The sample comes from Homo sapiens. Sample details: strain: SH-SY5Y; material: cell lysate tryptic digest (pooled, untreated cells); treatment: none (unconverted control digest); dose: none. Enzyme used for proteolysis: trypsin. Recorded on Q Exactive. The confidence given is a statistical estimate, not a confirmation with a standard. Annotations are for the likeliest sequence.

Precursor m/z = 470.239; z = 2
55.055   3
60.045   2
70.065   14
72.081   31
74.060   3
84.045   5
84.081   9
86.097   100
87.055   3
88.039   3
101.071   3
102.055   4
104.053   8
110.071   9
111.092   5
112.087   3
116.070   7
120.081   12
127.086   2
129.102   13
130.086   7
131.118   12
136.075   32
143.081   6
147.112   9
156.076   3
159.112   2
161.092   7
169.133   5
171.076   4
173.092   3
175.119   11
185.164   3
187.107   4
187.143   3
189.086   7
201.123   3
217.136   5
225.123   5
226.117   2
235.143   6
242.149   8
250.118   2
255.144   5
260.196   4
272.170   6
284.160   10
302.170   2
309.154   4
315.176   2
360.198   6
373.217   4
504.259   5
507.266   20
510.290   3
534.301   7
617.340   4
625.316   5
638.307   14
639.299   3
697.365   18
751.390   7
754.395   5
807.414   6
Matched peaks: 175.119 -> y1; 360.198 -> y3; 507.266 -> y4; 638.307 -> y5; 751.390 -> y6; 189.086 -> b2; 302.170 -> b3; 171.076 -> b2-H2O; 284.160 -> b3-H2O; 60.045 -> a1; 161.092 -> a2; 74.060 -> imm. T; 84.045 -> imm. Q-NH3; 86.097 -> imm. L/I; 101.071 -> imm. Q; 104.053 -> imm. M; 112.087 -> imm. R-NH3; 120.081 -> imm. F
Call: STLMFGQR (confidence 99%)
Order taken from the database: S1-T2, G6-Q7